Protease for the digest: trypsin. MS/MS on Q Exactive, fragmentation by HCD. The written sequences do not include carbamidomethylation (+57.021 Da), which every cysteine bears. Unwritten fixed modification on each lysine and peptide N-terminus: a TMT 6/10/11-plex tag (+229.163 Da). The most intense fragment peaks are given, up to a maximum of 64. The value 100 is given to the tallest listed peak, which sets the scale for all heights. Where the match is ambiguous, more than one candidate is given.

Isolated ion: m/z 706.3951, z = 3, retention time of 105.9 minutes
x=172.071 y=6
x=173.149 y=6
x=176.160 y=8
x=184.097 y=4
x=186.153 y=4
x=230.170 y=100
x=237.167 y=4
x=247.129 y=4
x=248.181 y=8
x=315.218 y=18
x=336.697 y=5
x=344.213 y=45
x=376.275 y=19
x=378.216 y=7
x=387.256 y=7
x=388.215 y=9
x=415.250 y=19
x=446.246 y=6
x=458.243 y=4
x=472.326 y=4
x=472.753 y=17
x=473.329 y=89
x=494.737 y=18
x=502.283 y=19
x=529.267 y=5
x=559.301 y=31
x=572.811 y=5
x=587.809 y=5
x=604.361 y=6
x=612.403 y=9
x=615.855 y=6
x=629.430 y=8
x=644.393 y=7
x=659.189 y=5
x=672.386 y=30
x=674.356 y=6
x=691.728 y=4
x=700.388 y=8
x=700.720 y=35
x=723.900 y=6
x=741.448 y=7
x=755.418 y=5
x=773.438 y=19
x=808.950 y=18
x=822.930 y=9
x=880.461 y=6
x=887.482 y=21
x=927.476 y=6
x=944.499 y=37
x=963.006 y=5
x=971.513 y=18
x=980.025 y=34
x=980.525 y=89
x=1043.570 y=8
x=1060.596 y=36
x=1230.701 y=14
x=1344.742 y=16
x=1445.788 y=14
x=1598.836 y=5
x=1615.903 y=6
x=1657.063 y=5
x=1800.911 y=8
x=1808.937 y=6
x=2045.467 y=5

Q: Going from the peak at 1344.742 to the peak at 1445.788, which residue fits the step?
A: The peaks are 101.046 apart, matching threonine (T) with residue mass 101.048.

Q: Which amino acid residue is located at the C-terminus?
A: Lysine [K].

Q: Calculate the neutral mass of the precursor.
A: From (m/z − 1.00728) × 3 we get 2116.163 Da.

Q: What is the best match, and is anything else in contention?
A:
#1 NASGLTNGLSSQERPK (very high, 99%)

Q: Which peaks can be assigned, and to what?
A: {"230.170": "tag ion", "473.329": "y2", "344.213": "b1", "944.499": "b8", "1060.596": "y7", "700.720": "p-NH3+++", "559.301": "b4", "672.386": "b5", "887.482": "b7", "502.283": "b3", "773.438": "b6", "376.275": "y1", "415.250": "b2", "315.218": "y3++", "1344.742": "y10", "1230.701": "y9", "1445.788": "y11", "822.930": "b14++", "612.403": "y3-NH3", "1043.570": "y7-NH3", "700.388": "p-H2O+++", "629.430": "y3", "387.256": "a2", "644.393": "a5", "741.448": "y4-NH3", "927.476": "b8-NH3", "172.071": "int. NG", "1615.903": "y13", "615.855": "y9++", "755.418": "b6-H2O", "237.167": "y2++"}